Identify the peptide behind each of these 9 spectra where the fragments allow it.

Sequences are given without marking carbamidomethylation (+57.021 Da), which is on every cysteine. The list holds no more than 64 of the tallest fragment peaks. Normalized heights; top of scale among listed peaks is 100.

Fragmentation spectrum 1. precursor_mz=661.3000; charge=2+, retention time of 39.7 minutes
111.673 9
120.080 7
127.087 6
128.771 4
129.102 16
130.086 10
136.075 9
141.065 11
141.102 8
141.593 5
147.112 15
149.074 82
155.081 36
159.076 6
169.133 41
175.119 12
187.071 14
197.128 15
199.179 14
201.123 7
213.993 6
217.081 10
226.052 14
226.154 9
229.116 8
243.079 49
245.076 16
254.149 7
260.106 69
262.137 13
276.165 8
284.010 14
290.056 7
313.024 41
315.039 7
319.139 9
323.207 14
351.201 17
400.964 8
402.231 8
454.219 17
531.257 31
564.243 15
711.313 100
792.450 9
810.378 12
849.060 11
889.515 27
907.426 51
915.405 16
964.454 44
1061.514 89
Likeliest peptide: MQPGPVFGNMDK with an M+1 precursor
Probability: 90%
Lower-ranked matches: none
Measured neutral mass: 1320.585 Da (M+1 peak)
Ion assignments:
120.080  F immonium
127.087  int(PG-CO)
129.102  y1-H2O
130.086  y1-NH3
147.112  y1
155.081  int(PG)
169.133  int(PV-CO)
197.128  int(PV)
243.079  b2-NH3
254.149  int(GPV)
260.106  b2
262.137  y2
319.139  int(FGN)
351.201  int(PGPV)
454.219  y8²⁺
531.257  y10²⁺
564.243  y5
711.313  y6
810.378  y7
907.426  y8
964.454  y9
1061.514  y10

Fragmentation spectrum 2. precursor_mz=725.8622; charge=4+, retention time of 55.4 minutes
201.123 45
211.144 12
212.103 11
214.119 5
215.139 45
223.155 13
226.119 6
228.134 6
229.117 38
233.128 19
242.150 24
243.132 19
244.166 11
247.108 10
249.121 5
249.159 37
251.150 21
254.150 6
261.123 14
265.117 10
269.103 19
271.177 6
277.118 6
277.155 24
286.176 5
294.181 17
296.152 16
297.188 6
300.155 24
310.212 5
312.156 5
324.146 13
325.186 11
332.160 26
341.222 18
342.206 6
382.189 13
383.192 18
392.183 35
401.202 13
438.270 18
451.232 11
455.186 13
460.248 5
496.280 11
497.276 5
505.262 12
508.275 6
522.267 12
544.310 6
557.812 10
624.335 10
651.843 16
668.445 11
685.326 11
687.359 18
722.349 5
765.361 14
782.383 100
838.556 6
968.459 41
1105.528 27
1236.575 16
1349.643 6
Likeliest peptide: TLADLQLEYLDLYLMHWPYAFER
Probability: 99%
Lower-ranked matches: none
Measured neutral mass: 2899.420 Da
Ion assignments:
215.139  b2
226.119  y3²⁺
286.176  b3
300.155  int(LAD)
332.160  int(PYA)
382.189  int(LMH)
383.192  b4-H2O
392.183  int(YLD)
401.202  b4
451.232  y3
455.186  int(MHW)
496.280  b5-H2O
505.262  int(YLDL)
522.267  y4
624.335  b6-H2O
685.326  y5
765.361  y6-NH3
782.383  y6
968.459  y7
1105.528  y8
1236.575  y9
1349.643  y10

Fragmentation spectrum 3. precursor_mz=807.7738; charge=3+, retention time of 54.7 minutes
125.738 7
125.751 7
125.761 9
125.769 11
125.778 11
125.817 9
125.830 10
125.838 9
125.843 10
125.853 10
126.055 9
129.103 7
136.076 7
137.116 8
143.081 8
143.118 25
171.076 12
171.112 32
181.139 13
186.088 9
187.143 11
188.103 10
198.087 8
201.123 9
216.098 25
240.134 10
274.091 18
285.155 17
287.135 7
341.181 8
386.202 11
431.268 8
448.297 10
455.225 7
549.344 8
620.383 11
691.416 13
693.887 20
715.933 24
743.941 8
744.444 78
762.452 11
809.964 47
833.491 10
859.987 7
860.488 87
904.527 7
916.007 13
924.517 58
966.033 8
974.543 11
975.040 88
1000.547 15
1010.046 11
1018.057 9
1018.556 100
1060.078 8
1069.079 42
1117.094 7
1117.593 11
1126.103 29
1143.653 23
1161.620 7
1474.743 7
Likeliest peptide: VANTSTQ(deam)TVGPRPAAAAAAAATPAVR
Probability: 90%
Lower-ranked matches: none
Measured neutral mass: 2420.300 Da
Ion assignments:
143.081  int(AA)
143.118  a2
171.112  b2
186.088  int(AN)
188.103  int(NT-CO)
198.087  int(NT-H2O)
201.123  int(TV)
216.098  int(NT)
240.134  int(PAA)
285.155  b3
287.135  int(ANT)
386.202  b4
455.225  b5-H2O
859.987  y19²⁺
916.007  y20-NH3²⁺
924.517  y20²⁺
966.033  y21-H2O²⁺
975.040  y21²⁺
1010.046  y22-NH3²⁺
1018.556  y22²⁺
1060.078  y23-H2O²⁺
1069.079  y23²⁺
1117.094  y24-H2O²⁺
1117.593  y24-NH3²⁺
1126.103  y24²⁺
1161.620  y25²⁺

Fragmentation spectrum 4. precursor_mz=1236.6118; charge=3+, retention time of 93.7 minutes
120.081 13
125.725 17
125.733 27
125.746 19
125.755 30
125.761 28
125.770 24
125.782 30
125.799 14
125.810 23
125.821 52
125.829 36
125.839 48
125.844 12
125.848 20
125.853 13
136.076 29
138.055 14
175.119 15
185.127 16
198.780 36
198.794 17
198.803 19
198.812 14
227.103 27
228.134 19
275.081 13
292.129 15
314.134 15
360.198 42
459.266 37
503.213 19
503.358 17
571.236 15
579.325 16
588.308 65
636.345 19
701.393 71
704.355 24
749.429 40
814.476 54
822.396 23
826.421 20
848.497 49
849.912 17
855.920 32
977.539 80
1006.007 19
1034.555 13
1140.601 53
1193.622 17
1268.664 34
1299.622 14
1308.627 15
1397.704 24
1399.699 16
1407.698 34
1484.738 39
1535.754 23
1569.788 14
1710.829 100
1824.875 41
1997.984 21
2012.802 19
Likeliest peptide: VTQHLGIVGECNVQYALNPESEQYYIIEVNAR with an M+1 precursor
Probability: 90%
Lower-ranked matches: none
Measured neutral mass: 3706.814 Da (M+1 peak)
Ion assignments:
136.076  Y immonium
175.119  y1
185.127  int(AL)
227.103  int(PE)
228.134  int(VQ)
275.081  int(CN)
292.129  int(QY)
314.134  int(PES)
360.198  y3
459.266  y4
571.236  int(PESEQ)
579.325  b5
588.308  y5
636.345  b6
701.393  y6
704.355  b13²⁺
749.429  b7
814.476  y7
848.497  b8
849.912  b15²⁺
855.920  y14²⁺
977.539  y8
1034.555  b10
1140.601  y9
1268.664  y10
1308.627  b12
1397.704  y11
1407.698  b13
1484.738  y12
1535.754  b14
1710.829  y14
1824.875  y15

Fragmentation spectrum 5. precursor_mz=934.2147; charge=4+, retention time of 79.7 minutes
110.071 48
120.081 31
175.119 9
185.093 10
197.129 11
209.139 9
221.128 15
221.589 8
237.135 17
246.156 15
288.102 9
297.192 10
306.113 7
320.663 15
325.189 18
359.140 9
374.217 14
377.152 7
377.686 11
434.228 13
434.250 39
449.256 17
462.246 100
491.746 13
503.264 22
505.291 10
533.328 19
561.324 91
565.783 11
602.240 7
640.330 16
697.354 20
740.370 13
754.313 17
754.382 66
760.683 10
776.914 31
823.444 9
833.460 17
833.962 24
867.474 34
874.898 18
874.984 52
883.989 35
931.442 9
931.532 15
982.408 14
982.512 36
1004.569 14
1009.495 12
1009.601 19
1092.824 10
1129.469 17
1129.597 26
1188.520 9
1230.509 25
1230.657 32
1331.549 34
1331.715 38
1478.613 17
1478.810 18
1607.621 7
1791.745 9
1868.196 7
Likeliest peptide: (ac)-LGQHVPTLHPTSEELTIAGMTFTTFDLGGHEQAR
Probability: 60%
Lower-ranked matches: none
Measured neutral mass: 3732.830 Da
Ion assignments:
110.071  H immonium
120.081  F immonium
175.119  y1
246.156  y2
320.663  y5²⁺
374.217  y3
377.686  y7²⁺
434.228  y8²⁺
491.746  y9²⁺
503.264  y4
640.330  y5
697.354  y6

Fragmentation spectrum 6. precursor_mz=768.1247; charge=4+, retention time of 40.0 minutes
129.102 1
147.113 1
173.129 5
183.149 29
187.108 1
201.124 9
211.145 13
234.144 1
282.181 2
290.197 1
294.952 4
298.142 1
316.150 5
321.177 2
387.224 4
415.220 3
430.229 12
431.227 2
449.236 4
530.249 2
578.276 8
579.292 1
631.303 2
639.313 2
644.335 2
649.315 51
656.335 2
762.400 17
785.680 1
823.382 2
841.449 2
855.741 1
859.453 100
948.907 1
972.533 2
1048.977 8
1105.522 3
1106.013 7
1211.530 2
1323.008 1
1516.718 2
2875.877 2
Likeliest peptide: LSDVDANTAIKHEEQSNEDIPIAEQSSK with an M+1 precursor
Probability: 90%
Lower-ranked matches: none
Measured neutral mass: 3068.470 Da (M+1 peak)
Ion assignments:
129.102  y1-H2O
147.113  y1
173.129  a2
183.149  int(IP-CO)
201.124  b2
211.145  int(IP)
234.144  y2
282.181  int(PIA)
298.142  b3-H2O
316.150  b3
321.177  y3
387.224  a4
415.220  b4
430.229  y8²⁺
431.227  y4-H2O
449.236  y4
530.249  b5
578.276  y5
631.303  y6-H2O
649.315  y6
762.400  y7
841.449  y8-H2O
859.453  y8
972.533  y9
1048.977  b19²⁺
1105.522  b20²⁺

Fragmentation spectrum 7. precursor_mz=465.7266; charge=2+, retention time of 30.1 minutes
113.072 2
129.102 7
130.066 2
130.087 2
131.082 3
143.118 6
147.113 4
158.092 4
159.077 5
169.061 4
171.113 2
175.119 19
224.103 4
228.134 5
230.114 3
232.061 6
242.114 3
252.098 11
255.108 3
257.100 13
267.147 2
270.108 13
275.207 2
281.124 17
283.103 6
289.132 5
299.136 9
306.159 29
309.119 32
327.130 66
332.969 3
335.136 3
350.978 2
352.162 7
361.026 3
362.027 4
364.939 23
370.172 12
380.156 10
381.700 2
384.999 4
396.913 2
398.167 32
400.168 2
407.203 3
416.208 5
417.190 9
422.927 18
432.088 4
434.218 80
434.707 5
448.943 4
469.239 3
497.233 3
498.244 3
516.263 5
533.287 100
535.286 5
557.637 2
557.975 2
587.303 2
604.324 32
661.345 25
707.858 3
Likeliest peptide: (pyro)-QGTGAVQMR
Probability: 99%
Lower-ranked matches: none
Measured neutral mass: 929.439 Da
Ion assignments:
131.082  int(GT-CO)
143.118  int(AV-CO)
158.092  y1-NH3
159.077  int(GT)
169.061  b2
171.113  int(AV)
175.119  y1
228.134  int(VQ)
230.114  int(TGA)
242.114  a3
252.098  b3-H2O
267.147  y4²⁺
270.108  b3
289.132  y2-NH3
299.136  a4
306.159  y2
309.119  b4-H2O
327.130  b4
370.172  a5
380.156  b5-H2O
381.700  y7²⁺
398.167  b5
416.208  y3-H2O
417.190  y3-NH3
434.218  y3
469.239  a6
497.233  b6
516.263  y4-NH3
533.287  y4
604.324  y5
661.345  y6

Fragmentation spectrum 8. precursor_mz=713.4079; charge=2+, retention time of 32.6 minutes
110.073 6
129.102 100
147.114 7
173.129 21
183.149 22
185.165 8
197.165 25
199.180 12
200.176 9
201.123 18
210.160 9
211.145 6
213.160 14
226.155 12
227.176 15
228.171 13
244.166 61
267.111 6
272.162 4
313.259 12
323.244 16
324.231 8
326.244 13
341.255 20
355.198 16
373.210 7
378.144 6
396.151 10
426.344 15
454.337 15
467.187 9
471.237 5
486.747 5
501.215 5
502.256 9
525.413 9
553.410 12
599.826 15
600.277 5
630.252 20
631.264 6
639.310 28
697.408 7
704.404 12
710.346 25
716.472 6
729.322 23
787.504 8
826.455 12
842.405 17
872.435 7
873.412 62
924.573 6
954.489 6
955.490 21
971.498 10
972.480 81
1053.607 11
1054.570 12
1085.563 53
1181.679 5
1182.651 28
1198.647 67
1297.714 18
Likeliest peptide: KVLIVYAHQ(deam)EPK
Probability: 99%
Lower-ranked matches: none
Measured neutral mass: 1424.801 Da
Ion assignments:
110.073  H immonium
129.102  y1-H2O
147.114  y1
185.165  int(VL-CO)
199.180  int(LI-CO)
200.176  a2
210.160  b2-H2O
211.145  b2-NH3
213.160  int(VL)
226.155  y2-H2O
227.176  int(LI)
228.171  b2
244.166  y2
267.111  int(HQ(deam))
313.259  a3
323.244  b3-H2O
324.231  b3-NH3
326.244  int(VLI)
341.255  b3
355.198  y3-H2O
373.210  y3
378.144  int(HQ(deam)E-H2O)
396.151  int(HQ(deam)E)
426.344  a4
454.337  b4
467.187  int(AHQ(deam)E)
471.237  int(VYAH)
486.747  y8²⁺
502.256  y4
525.413  a5
553.410  b5
599.826  y10²⁺
639.310  y5
704.404  parent-H2O²⁺
710.346  y6
716.472  b6
787.504  b7
873.412  y7
924.573  b8
972.480  y8
1053.607  b9
1085.563  y9
1182.651  b10
1198.647  y10
1297.714  y11

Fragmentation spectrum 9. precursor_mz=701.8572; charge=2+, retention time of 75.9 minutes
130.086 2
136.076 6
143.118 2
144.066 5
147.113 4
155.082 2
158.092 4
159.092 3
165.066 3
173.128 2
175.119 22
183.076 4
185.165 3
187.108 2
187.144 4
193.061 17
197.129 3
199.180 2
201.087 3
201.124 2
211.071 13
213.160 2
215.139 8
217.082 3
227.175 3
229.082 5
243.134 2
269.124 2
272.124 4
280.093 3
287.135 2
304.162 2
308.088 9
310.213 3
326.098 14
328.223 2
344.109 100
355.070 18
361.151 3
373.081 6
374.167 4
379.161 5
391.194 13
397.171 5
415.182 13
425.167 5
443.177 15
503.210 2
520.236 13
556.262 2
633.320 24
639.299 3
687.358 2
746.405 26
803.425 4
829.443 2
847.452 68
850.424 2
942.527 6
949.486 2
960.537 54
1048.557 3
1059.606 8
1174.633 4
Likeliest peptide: (ac)-EGDVLTLLESER
Probability: 99%
Lower-ranked matches: none
Measured neutral mass: 1401.700 Da
Ion assignments:
144.066  a1
158.092  y1-NH3
175.119  y1
185.165  int(VL-CO)
187.144  int(LT-CO)
197.129  int(LT-H2O)
199.180  int(LL-CO)
201.087  a2
211.071  b2-H2O
213.160  int(VL)
215.139  int(LT)
217.082  int(ES)
227.175  int(LL)
229.082  b2
243.134  int(LE)
272.124  int(GDV)
287.135  y2-NH3
304.162  y2
310.213  int(LTL-H2O)
326.098  b3-H2O
328.223  int(LTL)
344.109  b3
374.167  y3-NH3
391.194  y3
415.182  a4
425.167  b4-H2O
443.177  b4
503.210  y4-NH3
520.236  y4
556.262  b5
633.320  y5
639.299  b6-H2O
746.405  y6
829.443  y7-H2O
847.452  y7
942.527  y8-H2O
960.537  y8
1059.606  y9
1174.633  y10

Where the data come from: The sample is from Homo sapiens. Digestion was done with trypsin. Fragmentation | HCD.